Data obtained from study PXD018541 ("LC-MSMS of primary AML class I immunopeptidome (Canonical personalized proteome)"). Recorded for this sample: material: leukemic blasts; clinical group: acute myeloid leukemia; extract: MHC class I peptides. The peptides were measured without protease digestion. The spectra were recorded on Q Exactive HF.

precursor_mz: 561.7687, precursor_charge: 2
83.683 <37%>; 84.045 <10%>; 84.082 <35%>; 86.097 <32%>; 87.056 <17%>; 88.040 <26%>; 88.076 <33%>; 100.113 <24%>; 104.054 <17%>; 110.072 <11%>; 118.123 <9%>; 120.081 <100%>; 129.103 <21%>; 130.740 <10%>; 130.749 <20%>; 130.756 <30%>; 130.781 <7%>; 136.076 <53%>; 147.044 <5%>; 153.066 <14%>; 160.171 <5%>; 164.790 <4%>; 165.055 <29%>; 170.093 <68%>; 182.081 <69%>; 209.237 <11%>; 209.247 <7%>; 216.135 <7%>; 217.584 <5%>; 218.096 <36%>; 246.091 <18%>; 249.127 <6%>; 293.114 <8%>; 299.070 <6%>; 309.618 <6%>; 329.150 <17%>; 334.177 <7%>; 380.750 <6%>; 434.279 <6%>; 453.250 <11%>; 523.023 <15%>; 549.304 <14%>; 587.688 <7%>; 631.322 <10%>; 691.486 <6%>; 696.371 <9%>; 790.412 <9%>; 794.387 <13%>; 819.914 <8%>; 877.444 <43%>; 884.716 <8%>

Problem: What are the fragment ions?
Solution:
imm K-NH3 84.082
imm L/I 86.097
a1 87.056
imm M 104.054
imm F 120.081
imm Y 136.076
y1 182.081
internal SK 216.135
a2 218.096
b2 246.091
y2 329.150
internal IGY 334.177
b6 631.322
y6 790.412
b7 794.387
y7 877.444

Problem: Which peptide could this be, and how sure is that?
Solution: {"NMSKIGYFY": "secure, 99%"}

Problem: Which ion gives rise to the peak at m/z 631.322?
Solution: m/z 631.322 is labelled b6, which refers to the first 6 residues (NMSKIG), charge 1+.